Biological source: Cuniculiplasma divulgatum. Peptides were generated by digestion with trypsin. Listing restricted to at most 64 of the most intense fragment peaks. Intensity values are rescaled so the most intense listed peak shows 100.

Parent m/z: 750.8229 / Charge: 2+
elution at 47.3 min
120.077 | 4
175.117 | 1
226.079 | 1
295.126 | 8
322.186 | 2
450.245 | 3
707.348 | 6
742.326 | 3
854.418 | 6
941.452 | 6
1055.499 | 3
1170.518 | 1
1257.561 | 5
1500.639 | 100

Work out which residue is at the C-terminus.
R, arginine.

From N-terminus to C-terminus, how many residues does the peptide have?
12 residues in total.

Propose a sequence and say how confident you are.
1. ENSDNSFEQQFR (high)

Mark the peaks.
175.117 = y1 | 226.079 = b2-H2O | 322.186 = y2 | 450.245 = y3 | 707.348 = y5 | 854.418 = y6 | 941.452 = y7 | 1055.499 = y8 | 1170.518 = y9 | 1257.561 = y10 | 1500.639 = precursor

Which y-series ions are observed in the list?
y1, y2, y3, y5, y6, y7, y8, y9 and y10.

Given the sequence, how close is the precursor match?
Calculated m/z: 750.8211; error: +2.4 ppm.

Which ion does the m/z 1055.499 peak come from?
m/z 1055.499 = y8; the last 8 residues (NSFEQQFR), charge 1+.